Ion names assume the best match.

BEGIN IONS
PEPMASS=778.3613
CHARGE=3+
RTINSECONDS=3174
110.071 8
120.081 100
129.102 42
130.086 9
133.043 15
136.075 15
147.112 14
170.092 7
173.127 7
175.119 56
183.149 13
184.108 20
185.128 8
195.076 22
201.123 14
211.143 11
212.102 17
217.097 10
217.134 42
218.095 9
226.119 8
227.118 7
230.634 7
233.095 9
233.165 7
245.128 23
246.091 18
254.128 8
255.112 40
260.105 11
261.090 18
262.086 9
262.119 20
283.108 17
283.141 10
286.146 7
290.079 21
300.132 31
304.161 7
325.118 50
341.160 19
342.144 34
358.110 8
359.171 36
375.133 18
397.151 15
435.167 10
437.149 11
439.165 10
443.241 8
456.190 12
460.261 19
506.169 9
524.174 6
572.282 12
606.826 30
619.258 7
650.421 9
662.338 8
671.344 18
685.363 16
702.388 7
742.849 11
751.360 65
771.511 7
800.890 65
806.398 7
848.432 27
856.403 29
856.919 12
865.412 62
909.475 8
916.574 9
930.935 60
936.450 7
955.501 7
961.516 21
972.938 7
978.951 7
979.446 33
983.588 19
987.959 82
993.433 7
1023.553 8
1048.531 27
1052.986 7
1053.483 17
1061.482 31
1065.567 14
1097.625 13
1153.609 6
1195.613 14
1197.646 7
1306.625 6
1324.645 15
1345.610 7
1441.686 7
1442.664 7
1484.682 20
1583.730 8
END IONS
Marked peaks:
| m/z | ion |
|---|---|
| 175.12 | y_1 +R |
| 304.16 | y_2 +E |
| 460.26 | y_3 +R |
| 230.63 | y_3 2+ |
| 702.39 | y_5 +LE |
| 1065.57 | y_8 +SLY |
| 606.83 | y_9 2+ +F |
| 671.34 | y_10 2+ +E |
| 751.36 | y_11 2+ +C(cam) |
| 800.89 | y_12 2+ +V |
| 865.41 | y_13 2+ +E |
| 930.94 | y_14 2+ +M |
| 987.96 | y_15 2+ +N |
| 1061.48 | y_16 2+ +F |
| 212.10 | b_2 +NP |
| 359.17 | b_3 +F |
| 443.24 | y_3-NH3 |
| 572.28 | y_4-NH3 |
| 685.36 | y_5-NH3 |
| 848.43 | y_6-NH3 |
| 961.52 | y_7-NH3 |
| 1048.53 | y_8-NH3 |
| 1195.61 | y_9-NH3 |
| 1324.65 | y_10-NH3 |
| 662.34 | y_10-H2O 2+ |
| 1484.68 | y_11-NH3 |
| 742.85 | y_11-NH3 2+ |
| 856.40 | y_13-H2O 2+ |
| 978.95 | y_15-H2O 2+ |
| 979.45 | y_15-NH3 2+ |
| 1052.99 | y_16-NH3 2+ |
| 195.08 | b_2-NH3 |
| 341.16 | b_3-H2O |
| 342.14 | b_3-NH3 |
| 456.19 | b_4-NH3 |
| 184.11 | a_2 |
| 173.13 | int SL-CO |
| 201.12 | int SL |
| 217.13 | int PF-CO |
| 218.10 | int NM-CO |
| 233.10 | int ME-CO |
| 245.13 | int PF |
| 246.09 | int NM |
| 260.11 | int VC(cam) |
| 261.09 | int ME |
| 262.09 | int C(cam)E-CO |
| 262.12 | int FN |
| 290.08 | int C(cam)E |
| 375.13 | int NME |
| 437.15 | int C(cam)EF |
| 619.26 | int PFNME |
| 120.08 | imm. F |
| 133.04 | imm. C(cam) |
| 136.08 | imm. Y |
| 1053.48 | y_16-NH3 2+ isotope |
Putative IDs:
* NPFNMEVC(cam)EFSLYLERER 99%
Molecular formula: C102H153N27O32S2 | Precursor mass error: +0.2 ppm | Explained intensity: 71% | Observed mass: 2332.062 Da

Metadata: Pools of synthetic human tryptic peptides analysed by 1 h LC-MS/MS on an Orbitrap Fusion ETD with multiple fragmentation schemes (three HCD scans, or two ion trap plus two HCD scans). Dissociation method: HCD. Material: synthetic peptides.